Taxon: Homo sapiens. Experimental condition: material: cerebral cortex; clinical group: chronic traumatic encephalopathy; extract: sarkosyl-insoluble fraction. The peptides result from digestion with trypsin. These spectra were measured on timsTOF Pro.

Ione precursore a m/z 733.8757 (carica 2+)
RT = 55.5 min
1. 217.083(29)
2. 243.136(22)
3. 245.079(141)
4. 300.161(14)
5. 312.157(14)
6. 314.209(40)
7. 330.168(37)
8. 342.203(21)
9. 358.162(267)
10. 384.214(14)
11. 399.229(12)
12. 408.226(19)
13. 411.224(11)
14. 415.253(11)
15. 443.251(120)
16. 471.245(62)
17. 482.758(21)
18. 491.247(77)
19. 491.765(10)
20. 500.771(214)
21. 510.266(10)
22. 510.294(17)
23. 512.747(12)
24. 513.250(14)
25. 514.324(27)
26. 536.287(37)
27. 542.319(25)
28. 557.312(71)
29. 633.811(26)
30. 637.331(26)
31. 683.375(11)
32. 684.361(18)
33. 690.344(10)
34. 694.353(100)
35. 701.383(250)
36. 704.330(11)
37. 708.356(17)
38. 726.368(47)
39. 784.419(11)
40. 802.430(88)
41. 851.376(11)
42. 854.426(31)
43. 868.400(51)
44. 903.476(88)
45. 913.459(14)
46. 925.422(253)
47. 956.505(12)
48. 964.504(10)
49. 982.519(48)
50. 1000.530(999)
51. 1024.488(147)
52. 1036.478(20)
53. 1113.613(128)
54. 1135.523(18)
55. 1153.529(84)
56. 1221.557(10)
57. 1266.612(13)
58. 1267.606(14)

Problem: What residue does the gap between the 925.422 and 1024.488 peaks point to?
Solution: The interval measures 99.066 and matches valine (V), residue mass 99.068.

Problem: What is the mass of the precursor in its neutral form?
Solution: It is 1465.737 Da, since (m/z − 1.00728) × 2 gives that value.

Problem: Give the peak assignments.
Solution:
m/z 314.209: b3
m/z 342.203: int LEV
m/z 408.226: y3
m/z 415.253: a4
m/z 443.251: b4
m/z 512.747: y10++
m/z 513.250: y10++ M+1
m/z 514.324: a5
m/z 536.287: y5
m/z 542.319: b5
m/z 633.811: y12++
m/z 637.331: y6
m/z 694.353: y7
m/z 851.376: y8-NH3
m/z 868.400: y8
m/z 925.422: y9
m/z 1024.488: y10
m/z 1135.523: y11-H2O
m/z 1153.529: y11
m/z 1266.612: y12
m/z 1267.606: y12 M+1

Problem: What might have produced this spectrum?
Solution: SLLEVGC[+71.0371]GTGANFK - 99%

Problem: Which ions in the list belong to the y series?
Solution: y3, y5, y6, y7, y8, y9, y10, y11 and y12.

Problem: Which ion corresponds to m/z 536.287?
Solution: The identity of the m/z 536.287 peak is y5: the last 5 residues (GANFK), charge 1+.

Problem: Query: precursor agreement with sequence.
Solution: Calc. m/z 733.8690, error +9.1 ppm.

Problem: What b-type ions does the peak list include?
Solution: b3, b4 and b5.